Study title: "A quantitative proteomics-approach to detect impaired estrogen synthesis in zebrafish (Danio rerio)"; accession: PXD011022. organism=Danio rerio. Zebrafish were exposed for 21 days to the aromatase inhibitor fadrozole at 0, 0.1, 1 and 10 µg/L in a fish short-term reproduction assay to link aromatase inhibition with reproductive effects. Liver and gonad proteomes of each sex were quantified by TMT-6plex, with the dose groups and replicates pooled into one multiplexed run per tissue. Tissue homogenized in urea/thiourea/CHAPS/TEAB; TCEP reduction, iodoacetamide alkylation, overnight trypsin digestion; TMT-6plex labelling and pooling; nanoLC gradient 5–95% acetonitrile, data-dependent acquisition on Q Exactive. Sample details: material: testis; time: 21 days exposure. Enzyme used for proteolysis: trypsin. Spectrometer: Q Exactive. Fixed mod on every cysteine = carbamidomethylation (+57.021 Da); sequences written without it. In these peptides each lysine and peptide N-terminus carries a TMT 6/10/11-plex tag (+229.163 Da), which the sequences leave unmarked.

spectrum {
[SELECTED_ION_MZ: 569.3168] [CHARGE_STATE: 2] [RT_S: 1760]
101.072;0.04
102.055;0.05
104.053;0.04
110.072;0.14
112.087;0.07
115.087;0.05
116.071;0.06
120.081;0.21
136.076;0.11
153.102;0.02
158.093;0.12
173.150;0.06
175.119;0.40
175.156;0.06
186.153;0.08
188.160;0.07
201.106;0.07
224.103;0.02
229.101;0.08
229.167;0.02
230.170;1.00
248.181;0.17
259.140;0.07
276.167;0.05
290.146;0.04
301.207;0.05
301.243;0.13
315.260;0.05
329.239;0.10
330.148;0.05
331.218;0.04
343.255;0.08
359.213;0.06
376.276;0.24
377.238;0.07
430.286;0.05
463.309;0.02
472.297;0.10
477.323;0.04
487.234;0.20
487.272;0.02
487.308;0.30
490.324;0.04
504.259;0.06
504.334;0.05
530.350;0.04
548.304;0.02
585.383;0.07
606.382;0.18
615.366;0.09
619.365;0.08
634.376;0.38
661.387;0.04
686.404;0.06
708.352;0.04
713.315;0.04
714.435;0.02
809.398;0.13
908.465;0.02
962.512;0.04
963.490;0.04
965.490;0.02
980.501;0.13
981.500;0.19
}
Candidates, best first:
  VTGFPMTR (99%)
PTMs: only the fixed ones
Molecular formula: C48[13C]4H85N12[15N]O13S
Matched intensity: 55%
From protein: Lysosome membrane protein 2 isoform X1 (scarb2b, A0A2R8Q7M1)
Residues: 400-407
Organism: Danio rerio
Peak labels: 104.053 immonium M; 112.087 immonium R-NH3; 120.081 immonium F; 158.093 y1-NH3; 175.119 y1; 230.170 cleaved tag; 259.140 y2-NH3; 276.167 y2; 301.243 a1; 329.239 b1; 330.148 int. PMT; 430.286 b2; 487.234 y4-NH3; 487.308 b3; 504.259 y4; 606.382 a4; 634.376 b4; 708.352 y6; 809.398 y7